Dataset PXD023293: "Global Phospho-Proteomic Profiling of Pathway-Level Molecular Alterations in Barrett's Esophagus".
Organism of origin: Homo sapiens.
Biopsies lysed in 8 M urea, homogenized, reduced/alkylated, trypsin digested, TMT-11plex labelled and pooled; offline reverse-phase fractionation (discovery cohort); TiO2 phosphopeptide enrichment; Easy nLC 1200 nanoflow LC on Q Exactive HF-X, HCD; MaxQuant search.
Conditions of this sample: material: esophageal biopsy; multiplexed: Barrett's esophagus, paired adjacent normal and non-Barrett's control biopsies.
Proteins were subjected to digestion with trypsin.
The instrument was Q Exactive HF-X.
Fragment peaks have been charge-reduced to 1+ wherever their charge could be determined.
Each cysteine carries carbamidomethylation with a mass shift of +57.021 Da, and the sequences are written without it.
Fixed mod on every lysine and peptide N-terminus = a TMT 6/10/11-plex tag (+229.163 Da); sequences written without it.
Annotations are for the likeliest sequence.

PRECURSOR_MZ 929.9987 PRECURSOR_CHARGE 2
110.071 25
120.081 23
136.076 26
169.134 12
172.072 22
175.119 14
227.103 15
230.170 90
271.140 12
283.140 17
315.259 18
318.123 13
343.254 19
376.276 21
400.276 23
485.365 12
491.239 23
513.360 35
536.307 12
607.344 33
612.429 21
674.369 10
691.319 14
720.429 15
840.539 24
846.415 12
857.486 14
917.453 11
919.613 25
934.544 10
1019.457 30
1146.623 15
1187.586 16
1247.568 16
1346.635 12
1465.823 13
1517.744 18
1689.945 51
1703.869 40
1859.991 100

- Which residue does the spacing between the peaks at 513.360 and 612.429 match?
  Measured gap 99.069 versus residue mass 99.068: a match to valine (V).

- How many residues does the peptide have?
  It contains 15 residues.

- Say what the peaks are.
  y1 +R at 175.119; y4 +GVC at 491.239; y6 +AE at 691.319; y9 +QAE at 1019.457; y11 +LD at 1247.568; y12 +V at 1346.635; b1 +L at 343.254; b2 +G at 400.276; b3 +L at 513.360; b4 +V at 612.429; b6 +LD at 840.539; y2-NH3 at 318.123; a1 at 315.259; a3 at 485.365; intact tag at 230.170

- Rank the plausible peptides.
  LGLVLDQAEAEGVCR (confidence 99%)